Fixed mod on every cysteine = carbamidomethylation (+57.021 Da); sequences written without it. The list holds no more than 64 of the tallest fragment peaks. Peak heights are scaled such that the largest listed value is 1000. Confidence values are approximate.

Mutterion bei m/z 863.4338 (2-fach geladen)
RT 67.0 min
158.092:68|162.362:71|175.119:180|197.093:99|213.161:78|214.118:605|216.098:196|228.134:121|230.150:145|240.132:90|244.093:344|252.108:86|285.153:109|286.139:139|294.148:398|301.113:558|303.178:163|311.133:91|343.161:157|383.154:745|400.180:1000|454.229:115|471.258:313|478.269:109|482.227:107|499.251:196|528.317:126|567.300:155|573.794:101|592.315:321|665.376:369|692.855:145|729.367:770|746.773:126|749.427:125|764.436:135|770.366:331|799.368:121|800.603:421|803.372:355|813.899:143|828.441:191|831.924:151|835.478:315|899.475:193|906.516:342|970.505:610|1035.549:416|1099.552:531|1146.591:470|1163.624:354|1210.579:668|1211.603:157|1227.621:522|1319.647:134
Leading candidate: VNEGVQEAAVHNALM(ox)K
Match confidence: 99%
PTMs: oxidation on M15 | Mass error: +0.9 ppm | Matched intensity: 72% | Observed mass: 1724.853 Da
Annotation:
b2-NH3: 197.093
b2: 214.118
internal NE-CO: 216.098
internal VQ: 228.134
y2-CH4SO: 230.150
internal NE: 244.093
internal HN: 252.108
internal GVQ: 285.153
internal EGV: 286.139
y2: 294.148
internal NEG: 301.113
b3: 343.161
b4-NH3: 383.154
b4: 400.180
a5: 471.258
y4: 478.269
b5-NH3: 482.227
b5: 499.251
y5-CH4SO: 528.317
y5: 592.315
y6-CH4SO: 665.376
y6: 729.367
y7-CH4SO: 764.436
y15++: 813.899
y7: 828.441
y8-CH4SO: 835.478
y8: 899.475
y9-CH4SO: 906.516
y9: 970.505
y10: 1099.552
y11-NH3: 1210.579
y11: 1227.621
b13: 1319.647

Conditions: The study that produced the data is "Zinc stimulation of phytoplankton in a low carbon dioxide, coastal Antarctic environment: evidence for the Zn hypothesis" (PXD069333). Sample conditions: organism: marine phytoplankton community (marine metagenome); material: seawater particulate biomass on GFF filter; setting: coastal Antarctic surface ocean, shipboard incubation. Proteolysis: trypsin. Recorded on Orbitrap Fusion.